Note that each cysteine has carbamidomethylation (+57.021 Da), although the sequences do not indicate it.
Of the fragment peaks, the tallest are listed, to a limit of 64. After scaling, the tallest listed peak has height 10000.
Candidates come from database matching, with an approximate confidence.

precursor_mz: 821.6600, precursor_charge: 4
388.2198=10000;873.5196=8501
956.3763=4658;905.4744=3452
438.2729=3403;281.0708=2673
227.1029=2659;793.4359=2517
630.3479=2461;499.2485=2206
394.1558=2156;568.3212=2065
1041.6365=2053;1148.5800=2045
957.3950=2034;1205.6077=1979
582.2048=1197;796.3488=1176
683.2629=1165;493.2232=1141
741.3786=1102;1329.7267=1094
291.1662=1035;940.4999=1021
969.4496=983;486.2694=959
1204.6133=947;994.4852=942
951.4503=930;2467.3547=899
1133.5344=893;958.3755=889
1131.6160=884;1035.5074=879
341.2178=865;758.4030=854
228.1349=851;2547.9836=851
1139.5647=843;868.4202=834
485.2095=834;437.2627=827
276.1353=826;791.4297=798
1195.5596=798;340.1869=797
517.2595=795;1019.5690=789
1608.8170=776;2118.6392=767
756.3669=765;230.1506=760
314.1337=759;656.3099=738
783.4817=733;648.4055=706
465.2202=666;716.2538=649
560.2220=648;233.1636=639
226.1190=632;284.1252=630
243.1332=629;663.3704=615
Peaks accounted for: 291.1662 = y3 +SGK | 388.2198 = y4 +P | 517.2595 = y5 +E | 630.3479 = y6 +L | 758.4030 = y7 +Q | 905.4744 = y8 +F | 756.3669 = b7 | 994.4852 = b9 +HT | 1204.6133 = b11 +PI | 499.2485 = y5-H2O | 741.3786 = y7-NH3 | 314.1337 = internal EPS | 340.1869 = internal LEP | 1205.6077 = b11 iso1
Assignment: DSGFVHIHTPIITSNDSEGAGELFQLEPSGK via the M+1 peak
Confidence: 70%
Next best: DSGFVHIHTPIITSN[Deamidated]DSEGAGELFQLEPSGK, probability 20%
Organism: Homo sapiens; Measured neutral mass: 3282.611 Da (M+1 peak)

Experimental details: Sample source (organism): Homo sapiens. Conditions of this sample: material: colon mucosa biopsy (sigmoid); clinical group: ulcerative colitis (non-inflamed tissue); method: nanoLC C18, Q Exactive Plus, positive DDA, label-free. The digest was prepared with trypsin. Ion dissociation was performed by HCD.